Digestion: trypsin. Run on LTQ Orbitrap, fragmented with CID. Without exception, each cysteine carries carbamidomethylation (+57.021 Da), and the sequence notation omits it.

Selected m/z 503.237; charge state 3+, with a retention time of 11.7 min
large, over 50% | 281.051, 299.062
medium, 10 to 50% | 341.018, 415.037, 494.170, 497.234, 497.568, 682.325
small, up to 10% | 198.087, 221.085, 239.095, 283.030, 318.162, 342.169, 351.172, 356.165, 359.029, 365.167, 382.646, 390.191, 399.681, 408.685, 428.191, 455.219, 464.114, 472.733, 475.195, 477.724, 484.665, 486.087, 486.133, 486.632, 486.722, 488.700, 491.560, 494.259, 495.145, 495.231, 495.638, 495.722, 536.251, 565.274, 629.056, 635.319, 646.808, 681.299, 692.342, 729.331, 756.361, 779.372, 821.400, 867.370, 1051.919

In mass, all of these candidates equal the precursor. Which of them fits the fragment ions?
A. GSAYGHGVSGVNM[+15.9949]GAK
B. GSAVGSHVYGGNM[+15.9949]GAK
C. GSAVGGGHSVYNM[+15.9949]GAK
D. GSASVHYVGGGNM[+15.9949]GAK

Which one? A, GSAYGHGVSGVNM[+15.9949]GAK.

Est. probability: 0.99
Identified fragments:
682.325 y14++
497.568 prec-H2O+++ isotope
497.234 prec-H2O+++
646.808 y13++
390.191 y8++
779.372 y8
565.274 y12++
455.219 y14+++
536.251 y5
729.331 b8
408.685 b9++
365.167 b8++
198.087 b3-H2O
356.165 b8-H2O++
477.724 b11-H2O++
428.191 b10-H2O++
635.319 y6
681.299 b15++
318.162 y6++
399.681 b9-H2O++
692.342 y7